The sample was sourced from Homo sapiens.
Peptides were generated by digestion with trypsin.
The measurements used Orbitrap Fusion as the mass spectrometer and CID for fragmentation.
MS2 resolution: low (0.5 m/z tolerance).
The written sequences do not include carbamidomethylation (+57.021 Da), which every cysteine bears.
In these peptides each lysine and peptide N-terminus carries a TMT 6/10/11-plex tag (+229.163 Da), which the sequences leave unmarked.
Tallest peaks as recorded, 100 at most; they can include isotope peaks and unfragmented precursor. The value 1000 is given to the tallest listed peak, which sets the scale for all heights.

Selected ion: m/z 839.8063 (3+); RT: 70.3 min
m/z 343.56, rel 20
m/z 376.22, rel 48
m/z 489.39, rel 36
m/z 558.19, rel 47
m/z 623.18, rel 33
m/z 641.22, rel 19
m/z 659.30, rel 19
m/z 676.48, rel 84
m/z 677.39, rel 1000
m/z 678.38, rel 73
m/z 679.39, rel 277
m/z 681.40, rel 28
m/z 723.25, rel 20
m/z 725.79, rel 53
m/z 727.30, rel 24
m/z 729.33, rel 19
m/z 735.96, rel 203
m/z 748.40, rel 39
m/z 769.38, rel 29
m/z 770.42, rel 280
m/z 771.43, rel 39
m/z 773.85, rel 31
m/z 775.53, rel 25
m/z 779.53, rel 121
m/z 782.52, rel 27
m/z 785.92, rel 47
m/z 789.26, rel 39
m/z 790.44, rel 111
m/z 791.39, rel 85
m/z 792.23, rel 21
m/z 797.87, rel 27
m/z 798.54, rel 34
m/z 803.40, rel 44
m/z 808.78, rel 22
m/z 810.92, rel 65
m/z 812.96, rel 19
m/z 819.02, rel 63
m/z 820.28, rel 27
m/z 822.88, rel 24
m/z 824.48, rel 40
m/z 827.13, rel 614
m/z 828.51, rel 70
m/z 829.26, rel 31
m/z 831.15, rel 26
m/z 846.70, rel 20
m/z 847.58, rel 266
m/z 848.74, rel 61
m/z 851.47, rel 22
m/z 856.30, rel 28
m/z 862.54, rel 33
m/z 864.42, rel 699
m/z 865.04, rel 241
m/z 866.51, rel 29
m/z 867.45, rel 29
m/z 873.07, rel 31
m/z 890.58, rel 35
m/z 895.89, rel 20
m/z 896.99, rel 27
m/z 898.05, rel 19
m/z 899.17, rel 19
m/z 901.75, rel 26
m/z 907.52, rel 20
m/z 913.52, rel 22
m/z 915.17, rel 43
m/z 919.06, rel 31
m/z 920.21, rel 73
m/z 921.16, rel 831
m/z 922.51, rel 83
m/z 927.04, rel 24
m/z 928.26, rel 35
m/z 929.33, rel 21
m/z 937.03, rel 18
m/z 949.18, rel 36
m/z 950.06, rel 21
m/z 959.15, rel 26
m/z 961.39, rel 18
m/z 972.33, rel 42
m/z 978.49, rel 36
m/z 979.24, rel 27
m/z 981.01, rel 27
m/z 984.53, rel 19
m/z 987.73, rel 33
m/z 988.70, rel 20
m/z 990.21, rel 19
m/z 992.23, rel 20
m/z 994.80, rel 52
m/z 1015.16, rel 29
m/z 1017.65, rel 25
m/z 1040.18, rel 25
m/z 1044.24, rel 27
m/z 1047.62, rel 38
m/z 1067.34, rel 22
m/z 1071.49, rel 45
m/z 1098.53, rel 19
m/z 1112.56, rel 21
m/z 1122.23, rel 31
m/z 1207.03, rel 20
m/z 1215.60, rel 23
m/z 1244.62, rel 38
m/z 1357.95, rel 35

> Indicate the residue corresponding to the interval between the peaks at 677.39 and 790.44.
gap=113.05; residue=leucine or isoleucine (L/I); residue mass=113.08

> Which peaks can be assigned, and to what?
376.22 y1, 677.39 y4, 790.44 y5, 847.58 y6, 1047.62 y8, 1244.62 b9, 679.39 b10^2, 735.96 b11^2, 779.53 b12^2, 864.42 b14^2, 921.16 b15^2, 770.42 b12-H2O^2, 827.13 b13-H2O^2, 678.38 y4 13C, 848.74 y6 13C

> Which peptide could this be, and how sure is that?
IPCDVTEAEIISLGLPFGK [confident, 99%]

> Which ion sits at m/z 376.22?
That's y1 at m/z 376.22, in other words the last residue (K), charge 1+.